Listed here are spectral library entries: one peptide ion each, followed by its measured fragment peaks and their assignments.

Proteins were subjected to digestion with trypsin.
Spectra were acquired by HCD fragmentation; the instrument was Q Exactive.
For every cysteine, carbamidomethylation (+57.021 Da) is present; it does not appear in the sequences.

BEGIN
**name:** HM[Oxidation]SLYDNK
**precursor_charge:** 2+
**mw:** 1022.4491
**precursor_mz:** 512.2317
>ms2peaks
[129.103,999] = y1-H2O
[130.086,219] = y1-NH3
[136.076,259] = immonium Y
[147.113,269] = y1
[173.129,80]
[175.119,140]
[184.108,121]
[193.109,297]
[204.077,161]
[209.092,89]
[212.370,62]
[221.104,406] = b2-CH4SO
[226.119,273]
[244.130,165] = y2-NH3
[246.156,258]
[261.156,443] = y2
[285.102,259] = b2
[323.137,94]
[341.147,86]
[359.152,66] = y3-NH3
[376.184,74] = y3
[421.220,80] = b4-CH4SO
[485.218,109] = b4
[539.252,135] = y4
[556.290,88]
[584.280,84] = b5-CH4SO
[586.301,70]
[699.311,208] = b6-CH4SO
[763.314,94] = b6
[954.709,83]
[1026.157,70]
END
Probability: 0.99

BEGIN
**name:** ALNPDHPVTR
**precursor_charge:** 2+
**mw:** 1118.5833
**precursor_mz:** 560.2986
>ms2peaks
[129.103,91]
[130.050,91]
[130.857,29]
[136.076,499]
[147.077,234]
[153.621,43]
[156.077,34]
[157.134,700] = a2
[158.093,36] = y1-NH3
[164.209,29]
[175.119,140] = y1
[185.128,371] = b2
[187.145,86]
[195.076,126]
[209.093,58]
[212.103,48] = int. NP
[223.108,42]
[228.134,143] = int. LN
[235.082,53]
[251.103,35]
[253.093,39] = int. DH
[276.170,43] = y2
[282.146,52] = b3-NH3
[293.077,68]
[293.113,38]
[299.173,88] = b3
[305.177,164] = y5++
[310.108,56]
[310.140,223]
[345.173,42]
[350.148,68] = int. PDH
[362.690,41] = y6++
[375.238,49] = y3
[396.156,58]
[402.211,106] = y7-H2O++
[411.218,228] = y7++
[452.747,32]
[455.262,45] = y4-NH3
[459.723,59] = y8-NH3++
[468.240,68] = y8++
[472.288,770] = y4
[519.259,37]
[544.327,34]
[591.340,67] = y5-H2O
[609.347,999] = y5
[724.378,44] = y6
[821.427,449] = y7
[918.450,39] = y8-NH3
[935.464,174] = y8
[936.481,48]
[982.198,34]
END
Probability: 0.99

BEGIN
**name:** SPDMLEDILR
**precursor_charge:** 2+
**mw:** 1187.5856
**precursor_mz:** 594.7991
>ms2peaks
[120.081,870]
[129.103,999]
[130.086,257]
[136.076,348]
[141.102,129]
[143.118,165]
[147.112,396]
[153.627,174]
[157.097,661] = a2
[171.075,208]
[175.119,508] = y1
[185.092,380] = b2
[185.165,160]
[187.144,157]
[199.107,151]
[199.181,404]
[209.100,134]
[212.104,166]
[213.087,476]
[217.082,152]
[220.748,151]
[227.176,181]
[228.136,138]
[242.185,153]
[245.078,155]
[249.125,146]
[267.400,138]
[285.010,328]
[286.010,228]
[288.579,127]
[299.062,152]
[300.119,699] = b3
[300.148,128]
[303.020,128]
[355.068,242]
[355.162,191]
[356.072,369]
[401.286,498] = y3
[428.272,181]
[516.315,329] = y4
[645.356,695] = y5
[758.438,767] = y6
[847.900,148]
[856.400,171]
[889.485,352] = y7
[937.968,162]
[1004.509,588] = y8
[1082.573,174]
END
Probability: 0.99

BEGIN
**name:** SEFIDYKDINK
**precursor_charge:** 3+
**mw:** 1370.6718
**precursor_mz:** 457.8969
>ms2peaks
[120.081,999] = immonium F
[120.090,49]
[126.055,310]
[129.065,42]
[129.102,804] = y1-H2O
[130.086,246] = y1-NH3
[135.080,74]
[136.076,403] = immonium Y
[141.066,47]
[141.102,65]
[143.118,53]
[144.065,61]
[147.113,270] = y1
[149.045,84]
[152.070,69]
[153.065,47]
[154.050,187]
[157.133,96]
[158.092,42]
[159.091,56]
[159.113,37]
[167.055,121]
[169.098,138]
[169.133,52]
[170.059,35]
[171.076,145]
[171.113,47]
[173.129,138]
[175.119,142]
[183.113,84]
[183.149,77]
[185.164,81]
[186.088,36]
[186.124,69]
[187.144,79]
[189.087,410] = a2
[197.092,69]
[197.128,50]
[199.106,36]
[199.180,74]
[200.140,38]
[201.124,156]
[207.114,39]
[209.095,37]
[214.119,268]
[217.082,202] = b2
[221.083,78]
[225.043,190]
[226.118,133]
[227.103,38]
[228.134,42]
[229.118,65]
[230.078,37]
[231.112,58]
[233.165,370]
[239.095,174]
[244.129,75] = y2-NH3
[249.123,61]
[251.101,72]
[255.134,48]
[256.092,55]
[260.197,39]
[261.158,146] = y2
[282.181,89]
[287.175,39]
[292.164,47]
[299.061,209]
[299.138,67]
[311.244,36]
[327.130,49]
[344.159,43]
[357.213,61] = y3-NH3
[369.179,135]
[372.228,45]
[374.239,85] = y3
[376.187,90] = int. FID
[390.716,59] = y6++
[407.192,70] = int. DYK
[420.221,50]
[440.215,42]
[448.231,35] = y7++
[489.267,144] = y4
[518.266,43]
[522.220,100] = int. DYKD
[533.283,52]
[549.288,34]
[584.376,35]
[588.313,180]
[598.337,55]
[617.364,101] = y5
[618.359,45]
[635.305,96]
[701.397,43]
[714.386,59]
[738.394,73]
[780.415,39] = y6
[802.393,43]
[895.447,165] = y7
[1008.535,43] = y8
[1009.552,36]
END
Probability: 0.99

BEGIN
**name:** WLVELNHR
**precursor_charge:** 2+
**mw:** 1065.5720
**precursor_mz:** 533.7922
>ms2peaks
[120.081,999]
[120.090,49]
[129.102,385]
[130.065,308]
[130.086,208]
[132.081,212]
[136.066,57]
[136.076,772]
[141.066,46]
[141.102,104]
[143.118,81]
[144.081,114]
[147.113,289]
[149.045,125]
[157.097,61]
[157.133,45]
[158.092,86] = y1-NH3
[159.077,51]
[159.091,493] = immonium W
[167.056,188]
[169.097,76]
[169.133,44]
[170.060,188]
[173.129,132]
[175.105,49]
[175.119,538] = y1
[177.102,63]
[183.113,57]
[184.112,54]
[185.093,41]
[185.164,142]
[186.124,56]
[187.071,48]
[187.087,164]
[187.145,42]
[196.111,50]
[197.129,61]
[198.126,62]
[200.143,326]
[201.123,162]
[205.097,117]
[214.120,71]
[215.139,93]
[218.150,111]
[221.085,166]
[225.042,396]
[227.022,64]
[227.154,105]
[233.092,176]
[233.164,64]
[239.095,500]
[240.135,43]
[242.150,54]
[255.149,586]
[258.145,70]
[261.088,43]
[263.138,180]
[272.175,824] = a2
[278.113,50]
[283.144,129]
[295.150,66] = y2-NH3
[299.062,195]
[299.171,71]
[300.170,276] = b2
[312.179,83] = y2
[317.218,133]
[330.165,56]
[354.176,50]
[409.192,43] = y3-NH3
[426.220,112] = y3
[428.253,84]
[432.279,77]
[433.219,48]
[445.280,41]
[485.304,41]
[522.280,59] = y4-NH3
[525.282,136] = precursor-NH3++
[539.302,294] = y4
[543.327,90]
[547.307,66]
[558.361,146]
[561.324,71]
[626.400,49]
[650.341,60] = y5-H2O
[651.335,43]
[660.393,128]
[663.358,41]
[664.368,54]
[668.348,465] = y5
[689.404,89]
[750.392,96] = y6-NH3
[761.434,87]
[767.415,902] = y6
[790.446,104]
[822.411,42]
[863.480,58] = y7-NH3
[880.496,273] = y7
[887.455,50]
[904.504,68]
[919.504,59]
END
Probability: 0.99

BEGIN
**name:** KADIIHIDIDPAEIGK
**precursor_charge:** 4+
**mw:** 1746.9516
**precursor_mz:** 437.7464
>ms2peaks
[120.081,657]
[129.103,999] = y1-H2O
[130.086,275] = y1-NH3
[131.531,69]
[136.075,89]
[141.102,120]
[147.113,345] = y1
[148.651,71]
[152.456,59]
[153.617,100]
[156.102,100]
[162.749,66]
[169.134,83]
[171.113,79]
[172.116,93]
[175.119,99]
[183.113,107] = b2-NH3
[183.150,110]
[186.124,181] = y2-H2O
[186.483,69]
[187.107,76] = y2-NH3
[191.117,70]
[197.129,109]
[201.124,751]
[204.134,473] = y2
[209.094,115]
[209.140,212]
[211.144,140]
[215.140,138]
[217.137,263]
[223.157,82]
[226.119,222]
[229.119,158]
[237.134,264]
[247.599,73]
[254.150,67]
[258.145,131]
[262.891,67]
[276.157,74]
[317.219,214] = y3
[335.241,72]
[366.173,87]
[379.234,144]
[396.756,126]
[425.699,84]
[428.251,202] = b4
[433.255,187]
[434.250,80]
[446.259,77] = y4
[453.758,244] = b8++
[517.299,160] = y5
[541.370,120]
[542.366,86]
[567.809,162] = b10++
[572.574,74]
[615.361,174]
[740.506,170]
[752.669,96]
[1013.281,81]
[1779.774,108]
END
Probability: 0.99